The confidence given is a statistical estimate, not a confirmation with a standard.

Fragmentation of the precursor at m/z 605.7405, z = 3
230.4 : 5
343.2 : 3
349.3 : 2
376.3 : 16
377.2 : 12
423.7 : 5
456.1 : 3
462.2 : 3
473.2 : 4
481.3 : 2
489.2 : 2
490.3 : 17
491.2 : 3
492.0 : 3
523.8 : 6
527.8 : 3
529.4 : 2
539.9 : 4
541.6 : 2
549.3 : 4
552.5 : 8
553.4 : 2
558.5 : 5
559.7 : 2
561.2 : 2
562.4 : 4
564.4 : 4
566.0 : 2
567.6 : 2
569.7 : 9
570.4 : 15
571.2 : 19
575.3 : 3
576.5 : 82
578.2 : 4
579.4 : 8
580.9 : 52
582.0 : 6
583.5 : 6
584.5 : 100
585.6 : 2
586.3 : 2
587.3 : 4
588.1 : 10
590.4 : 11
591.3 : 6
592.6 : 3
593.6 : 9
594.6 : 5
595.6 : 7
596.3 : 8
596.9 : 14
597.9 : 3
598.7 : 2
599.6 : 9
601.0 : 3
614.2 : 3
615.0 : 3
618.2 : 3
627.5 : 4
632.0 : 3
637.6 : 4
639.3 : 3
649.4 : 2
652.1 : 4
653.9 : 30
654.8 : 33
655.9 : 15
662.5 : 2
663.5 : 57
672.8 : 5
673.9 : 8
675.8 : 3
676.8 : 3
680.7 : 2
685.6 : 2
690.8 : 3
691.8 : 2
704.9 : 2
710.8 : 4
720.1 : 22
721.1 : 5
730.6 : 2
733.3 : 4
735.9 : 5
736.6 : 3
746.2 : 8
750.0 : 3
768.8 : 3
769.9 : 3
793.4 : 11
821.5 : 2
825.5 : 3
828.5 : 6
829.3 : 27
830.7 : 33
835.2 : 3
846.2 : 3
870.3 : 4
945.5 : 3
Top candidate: [TMT6plex]-FLPSPVVIK[TMT6plex]K[TMT6plex] - high
Mods: a TMT 6/10/11-plex tag on the N-terminus, a TMT 6/10/11-plex tag on K9 and a TMT 6/10/11-plex tag on K10; Calculated mass: 1814.2002 Da; Precursor mass error: -0.3 ppm; Cleavages seen: 5 of 9; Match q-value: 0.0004
Fragment matches: 376.3 (y1), 490.3 (b2), 491.2 (b2 M+1), 571.2 (y6++), 587.3 (b3), 663.5 (y8++), 720.1 (y9++)

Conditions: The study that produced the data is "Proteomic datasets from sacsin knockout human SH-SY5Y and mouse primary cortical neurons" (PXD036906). The sample comes from Mus musculus. Digestion protease: trypsin. Method used for fragmentation: CID. Low-resolution MS/MS; allow 0.5 m/z on fragment masses.